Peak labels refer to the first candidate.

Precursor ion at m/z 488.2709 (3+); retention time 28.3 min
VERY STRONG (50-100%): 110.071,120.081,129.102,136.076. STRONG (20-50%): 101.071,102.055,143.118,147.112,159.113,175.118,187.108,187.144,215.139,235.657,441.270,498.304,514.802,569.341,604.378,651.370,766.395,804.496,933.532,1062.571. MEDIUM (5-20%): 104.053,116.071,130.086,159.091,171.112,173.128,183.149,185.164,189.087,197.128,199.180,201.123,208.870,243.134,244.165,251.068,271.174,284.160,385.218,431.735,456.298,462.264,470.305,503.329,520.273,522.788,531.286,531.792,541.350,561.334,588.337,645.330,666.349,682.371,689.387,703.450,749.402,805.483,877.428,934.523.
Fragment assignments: 147.112 -> y1, 503.329 -> y4, 604.378 -> y5, 703.450 -> y6, 804.496 -> y7, 933.532 -> y8, 1062.571 -> y9, 531.792 -> y9 2+, 588.337 -> y10 2+, 682.371 -> y12 2+, 187.108 -> b2, 129.102 -> y1-H2O, 130.086 -> y1-NH3, 522.788 -> y9-H2O 2+, 159.113 -> a2, 102.055 -> Imm-E
Candidate: VSTLEETVTSLRK
Confidence in the match: 90%
Modified residues: none
Calculated monoisotopic mass: 1461.8039 Da
Precursor mass error: -8.9 ppm
Cleavages seen: 10 of 12
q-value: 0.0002

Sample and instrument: The sample is from Pocillopora acuta. Recorded for this sample: material: whole larvae (pool of 10); time: stage 4 settler. Digestion enzyme: trypsin. For these measurements the instrument was Q Exactive HF and fragmentation was done by HCD.